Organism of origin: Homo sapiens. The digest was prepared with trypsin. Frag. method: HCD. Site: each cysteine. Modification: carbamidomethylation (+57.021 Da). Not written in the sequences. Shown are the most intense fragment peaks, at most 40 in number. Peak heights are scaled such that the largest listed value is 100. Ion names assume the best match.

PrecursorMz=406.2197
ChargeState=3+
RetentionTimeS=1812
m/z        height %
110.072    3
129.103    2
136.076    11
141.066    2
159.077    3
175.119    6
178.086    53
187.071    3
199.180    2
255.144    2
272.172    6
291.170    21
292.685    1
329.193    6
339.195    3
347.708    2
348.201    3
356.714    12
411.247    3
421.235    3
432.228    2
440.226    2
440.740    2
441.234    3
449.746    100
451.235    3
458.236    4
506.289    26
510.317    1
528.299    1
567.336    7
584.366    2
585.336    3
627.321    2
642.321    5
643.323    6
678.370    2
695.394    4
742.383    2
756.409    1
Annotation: {"imm(Y)": 136.08, "internal GE-CO": 159.08, "y1": 175.12, "a1": 178.09, "internal GE": 187.07, "y2-NH3": 255.14, "y2": 272.17, "a2": 291.17, "y5^2": 292.69, "y6-NH3^2": 348.20, "y6^2": 356.71, "y3-NH3": 411.25, "y7^2": 421.24, "y8-H2O^2": 440.74, "y8-NH3^2": 441.23, "y8^2": 449.75, "y9^2": 506.29, "y4-NH3": 510.32, "y5-NH3": 567.34, "y5": 584.37, "y6-NH3": 695.39}
Best match: [Acetyl]-YLGEQGVRPR (99%)
Molecular formula: C53H85N17O16
Calculated monoisotopic mass: 1215.6360 Da
Protein match: Phosphoethanolamine/phosphocholine phosphatase (PHOSPHO1, Q8TCT1)
Residues: 78-87
Precursor neutral mass: 1215.637 Da